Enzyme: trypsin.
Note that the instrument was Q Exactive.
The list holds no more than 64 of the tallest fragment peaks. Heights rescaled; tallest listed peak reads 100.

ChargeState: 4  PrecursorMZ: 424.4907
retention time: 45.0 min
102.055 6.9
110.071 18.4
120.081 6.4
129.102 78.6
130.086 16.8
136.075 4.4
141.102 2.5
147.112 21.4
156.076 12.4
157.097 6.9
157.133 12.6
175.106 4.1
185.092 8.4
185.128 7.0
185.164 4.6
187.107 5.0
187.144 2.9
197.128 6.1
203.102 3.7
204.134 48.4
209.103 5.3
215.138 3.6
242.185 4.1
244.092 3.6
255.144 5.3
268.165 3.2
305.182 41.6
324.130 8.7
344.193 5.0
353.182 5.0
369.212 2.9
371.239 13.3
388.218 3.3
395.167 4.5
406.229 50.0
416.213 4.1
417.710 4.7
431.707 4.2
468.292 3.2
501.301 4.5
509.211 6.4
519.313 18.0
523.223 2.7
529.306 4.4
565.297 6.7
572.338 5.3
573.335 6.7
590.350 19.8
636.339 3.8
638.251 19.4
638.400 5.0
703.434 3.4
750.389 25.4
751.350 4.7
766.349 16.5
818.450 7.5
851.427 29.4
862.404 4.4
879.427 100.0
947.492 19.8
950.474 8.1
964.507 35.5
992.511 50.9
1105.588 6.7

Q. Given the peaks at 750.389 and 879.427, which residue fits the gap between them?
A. Observed difference: 129.038. Matching residue: glutamate (E). Residue mass: 129.043.

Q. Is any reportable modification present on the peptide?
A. No modifications to list.

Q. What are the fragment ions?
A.
147.112 y1
204.134 y2
305.182 y3
406.229 y4
519.313 y5
590.350 y6
703.434 y7
242.185 b2
636.339 b6
750.389 b7
879.427 b8
992.511 b9
1105.588 b10
129.102 y1-H2O
130.086 y1-NH3
187.107 y2-NH3
388.218 y4-H2O
501.301 y5-H2O
572.338 y6-H2O
862.404 b8-NH3
431.707 b8-NH3²⁺
157.133 internal LA-CO
175.106 internal TT-CO
185.092 internal TT-H2O
185.128 internal LA
187.144 internal LT-CO
197.128 internal LT-H2O
203.102 internal TT
209.103 internal AH
215.138 internal LT
244.092 internal NE
324.130 internal DAH
395.167 internal DAHA
102.055 immonium E
110.071 immonium H

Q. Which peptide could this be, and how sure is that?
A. LKDAHANEILALTTGK
Confidence: 99%
Other possibilities: -

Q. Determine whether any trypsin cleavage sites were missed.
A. 1; cleavage was missed after K2.

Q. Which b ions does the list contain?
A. b2, b6, b7, b8, b9 and b10.

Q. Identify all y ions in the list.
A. y1, y2, y3, y4, y5, y6 and y7.

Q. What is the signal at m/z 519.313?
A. Ion y5 is the peak at m/z 519.313: the last 5 residues (LTTGK), charge 1+.